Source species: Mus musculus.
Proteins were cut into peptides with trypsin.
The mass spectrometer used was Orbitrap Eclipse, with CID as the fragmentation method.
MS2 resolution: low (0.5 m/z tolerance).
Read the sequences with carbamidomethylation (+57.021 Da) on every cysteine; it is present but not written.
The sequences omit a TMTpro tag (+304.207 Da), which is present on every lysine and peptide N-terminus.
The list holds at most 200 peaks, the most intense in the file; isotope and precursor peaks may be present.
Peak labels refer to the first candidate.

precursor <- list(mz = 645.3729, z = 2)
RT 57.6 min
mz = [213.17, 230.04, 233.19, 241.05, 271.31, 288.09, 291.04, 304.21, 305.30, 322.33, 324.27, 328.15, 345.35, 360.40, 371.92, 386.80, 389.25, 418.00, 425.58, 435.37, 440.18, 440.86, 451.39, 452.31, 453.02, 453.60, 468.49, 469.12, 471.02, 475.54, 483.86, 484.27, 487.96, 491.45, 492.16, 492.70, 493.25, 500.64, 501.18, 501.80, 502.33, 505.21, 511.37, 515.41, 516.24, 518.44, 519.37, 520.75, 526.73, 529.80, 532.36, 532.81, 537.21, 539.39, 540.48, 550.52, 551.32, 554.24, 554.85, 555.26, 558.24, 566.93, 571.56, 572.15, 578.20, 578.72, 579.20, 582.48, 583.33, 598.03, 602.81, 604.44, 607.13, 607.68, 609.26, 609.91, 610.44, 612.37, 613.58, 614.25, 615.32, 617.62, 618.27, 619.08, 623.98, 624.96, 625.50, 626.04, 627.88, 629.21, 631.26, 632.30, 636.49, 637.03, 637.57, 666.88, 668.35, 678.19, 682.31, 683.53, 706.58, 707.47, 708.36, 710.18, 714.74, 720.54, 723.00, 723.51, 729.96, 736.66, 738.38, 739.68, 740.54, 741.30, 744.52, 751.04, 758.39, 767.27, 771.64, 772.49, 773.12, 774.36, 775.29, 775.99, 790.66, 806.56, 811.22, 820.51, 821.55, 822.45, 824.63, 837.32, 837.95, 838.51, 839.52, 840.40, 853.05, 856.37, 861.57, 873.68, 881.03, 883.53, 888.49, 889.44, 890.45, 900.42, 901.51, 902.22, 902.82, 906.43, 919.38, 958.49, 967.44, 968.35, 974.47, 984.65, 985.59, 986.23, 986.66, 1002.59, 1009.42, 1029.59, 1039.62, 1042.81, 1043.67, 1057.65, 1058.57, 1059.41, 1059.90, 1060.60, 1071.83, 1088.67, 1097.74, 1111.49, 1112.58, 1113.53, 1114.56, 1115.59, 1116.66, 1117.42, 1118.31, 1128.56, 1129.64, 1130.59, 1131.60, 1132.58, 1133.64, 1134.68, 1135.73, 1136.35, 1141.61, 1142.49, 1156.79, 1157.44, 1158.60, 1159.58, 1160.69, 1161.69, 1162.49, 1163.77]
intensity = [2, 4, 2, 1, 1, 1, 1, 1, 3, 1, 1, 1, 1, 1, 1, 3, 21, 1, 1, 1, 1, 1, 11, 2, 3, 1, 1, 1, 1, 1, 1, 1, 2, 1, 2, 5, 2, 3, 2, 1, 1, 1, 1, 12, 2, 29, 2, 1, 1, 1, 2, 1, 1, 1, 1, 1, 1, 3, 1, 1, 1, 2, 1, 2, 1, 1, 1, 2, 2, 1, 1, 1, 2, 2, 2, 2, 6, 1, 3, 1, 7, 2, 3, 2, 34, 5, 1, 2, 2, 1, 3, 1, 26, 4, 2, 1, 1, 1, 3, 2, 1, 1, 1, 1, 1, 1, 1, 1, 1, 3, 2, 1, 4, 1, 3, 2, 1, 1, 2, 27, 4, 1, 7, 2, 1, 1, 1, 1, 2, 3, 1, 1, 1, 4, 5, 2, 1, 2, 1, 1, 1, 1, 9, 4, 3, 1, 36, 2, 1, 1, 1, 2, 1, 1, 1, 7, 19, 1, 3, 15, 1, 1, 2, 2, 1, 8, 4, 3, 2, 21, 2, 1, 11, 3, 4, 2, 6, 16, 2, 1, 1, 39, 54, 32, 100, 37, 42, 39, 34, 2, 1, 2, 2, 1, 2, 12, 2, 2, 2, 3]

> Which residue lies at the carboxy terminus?
Residue: arginine (R).

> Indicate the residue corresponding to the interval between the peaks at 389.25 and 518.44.
The observed gap, 129.19, agrees with the residue mass of glutamate (E), 129.04.

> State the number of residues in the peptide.
A total of 8 residues.

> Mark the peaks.
ion	m/z
y3	389.25
y4	518.44
y7	888.49
b2	515.41
b4	772.49
b5	901.51
b6	1002.59
b7	1115.59
b6-H2O	984.65
b6-NH3	985.59
b7-H2O	1097.74
a4	744.52
p-H2O 2+	636.49
b2 isotope	516.24
y4 isotope	519.37
y7 isotope	889.44
b7 isotope	1116.66

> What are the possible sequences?
1. PLQEETLR (confidence 0.95)

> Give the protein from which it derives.
Tubby-related protein 1 (Tulp1, Q9Z273), residues 2 to 9.

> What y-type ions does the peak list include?
y3, y4 and y7.

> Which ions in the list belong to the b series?
b2, b4, b5, b6 and b7.

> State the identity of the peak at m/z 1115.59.
What appears at m/z 1115.59 is b7, namely the first 7 residues (PLQEETL), charge 1+.